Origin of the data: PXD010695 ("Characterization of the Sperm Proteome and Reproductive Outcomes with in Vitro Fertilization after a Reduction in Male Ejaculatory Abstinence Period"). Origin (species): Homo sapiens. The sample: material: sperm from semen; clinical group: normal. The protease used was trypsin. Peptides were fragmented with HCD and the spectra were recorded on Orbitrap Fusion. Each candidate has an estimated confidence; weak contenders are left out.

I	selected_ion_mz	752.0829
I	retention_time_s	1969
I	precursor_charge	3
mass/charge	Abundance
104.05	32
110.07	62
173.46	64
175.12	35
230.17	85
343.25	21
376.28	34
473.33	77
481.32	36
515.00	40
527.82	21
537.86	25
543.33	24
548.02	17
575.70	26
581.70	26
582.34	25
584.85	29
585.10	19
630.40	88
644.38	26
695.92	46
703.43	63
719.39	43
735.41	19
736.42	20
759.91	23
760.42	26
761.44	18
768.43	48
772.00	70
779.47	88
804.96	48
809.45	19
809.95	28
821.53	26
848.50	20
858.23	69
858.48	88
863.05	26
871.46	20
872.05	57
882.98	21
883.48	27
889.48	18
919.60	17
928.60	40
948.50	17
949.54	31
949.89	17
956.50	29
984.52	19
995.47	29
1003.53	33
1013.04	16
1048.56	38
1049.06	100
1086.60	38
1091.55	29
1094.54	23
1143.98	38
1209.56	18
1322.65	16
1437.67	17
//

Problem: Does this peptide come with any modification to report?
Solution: Yes, the following: a TMT 6/10/11-plex tag on the N-terminus and a TMT 6/10/11-plex tag on K5.

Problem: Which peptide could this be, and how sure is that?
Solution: [+229.1629]-IFNDK[+229.1629]SPEEVFMAIR
Estimated confidence: 99%

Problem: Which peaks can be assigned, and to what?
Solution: 175.12 y(1)+ | 736.42 y(6)+ | 1091.55 y(9)+ | 768.43 y(11)++ | 956.50 y(14)++ | 343.25 b(1)+ | 719.39 b(4)+ | 582.34 b(6)++ | 759.91 b(9)++ | 809.45 b(10)++ | 882.98 b(11)++ | 948.50 b(12)++ | 104.05 imm. M | 230.17 tag ion | 760.42 b(9)++ M+1 | 809.95 b(10)++ M+1 | 883.48 b(11)++ M+1

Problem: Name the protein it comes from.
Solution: Neurofibromin (NF1, P21359), residues 2350 to 2364.

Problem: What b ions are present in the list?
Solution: b1, b4, b6, b9, b10, b11 and b12.

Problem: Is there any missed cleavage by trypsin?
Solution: Cleavage did not occur after K5; the total is 1.